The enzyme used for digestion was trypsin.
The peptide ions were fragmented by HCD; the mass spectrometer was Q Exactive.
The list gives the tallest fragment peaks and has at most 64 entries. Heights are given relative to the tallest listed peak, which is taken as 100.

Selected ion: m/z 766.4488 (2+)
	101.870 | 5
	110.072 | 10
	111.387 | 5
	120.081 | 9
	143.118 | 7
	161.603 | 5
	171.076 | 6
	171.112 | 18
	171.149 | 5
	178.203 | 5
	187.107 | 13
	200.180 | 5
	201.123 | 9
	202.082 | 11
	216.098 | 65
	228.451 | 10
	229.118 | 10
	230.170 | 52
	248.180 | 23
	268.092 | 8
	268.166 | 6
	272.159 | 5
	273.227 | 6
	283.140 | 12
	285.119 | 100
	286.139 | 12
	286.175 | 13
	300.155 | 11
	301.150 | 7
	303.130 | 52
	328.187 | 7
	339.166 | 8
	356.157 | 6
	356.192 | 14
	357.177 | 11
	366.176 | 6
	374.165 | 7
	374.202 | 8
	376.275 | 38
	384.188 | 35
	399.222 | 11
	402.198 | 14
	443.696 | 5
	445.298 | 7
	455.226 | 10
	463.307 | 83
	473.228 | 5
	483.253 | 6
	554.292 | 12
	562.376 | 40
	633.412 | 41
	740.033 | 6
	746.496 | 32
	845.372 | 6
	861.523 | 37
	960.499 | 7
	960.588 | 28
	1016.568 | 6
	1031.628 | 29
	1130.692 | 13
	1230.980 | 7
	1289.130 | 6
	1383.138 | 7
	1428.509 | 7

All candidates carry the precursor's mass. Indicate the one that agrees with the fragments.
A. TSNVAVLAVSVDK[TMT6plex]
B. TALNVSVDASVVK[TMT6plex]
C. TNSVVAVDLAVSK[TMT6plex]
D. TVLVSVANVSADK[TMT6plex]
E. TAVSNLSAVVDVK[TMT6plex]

C = TNSVVAVDLAVSK[TMT6plex].

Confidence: almost certain, 99%
What each peak is: 376.28 y1; 463.31 y2; 562.38 y3; 633.41 y4; 746.50 y5; 861.52 y6; 960.59 y7; 1031.63 y8; 1130.69 y9; 216.10 b2; 303.13 b3; 402.20 b4; 445.30 y2-H2O; 285.12 b3-H2O; 384.19 b4-H2O; 483.25 b5-H2O; 554.29 b6-H2O; 374.20 a4; 143.12 int VA-CO; 171.11 int VA; 187.11 int SV; 201.12 int DL-CO; 202.08 int NS; 229.12 int DL; 268.17 int SVV-H2O; 283.14 int NSV-H2O; 286.14 int AVD; 286.18 int SVV; 300.16 int DLA; 301.15 int NSV; 328.19 int VDL; 399.22 int AVDL; 230.17 intact tag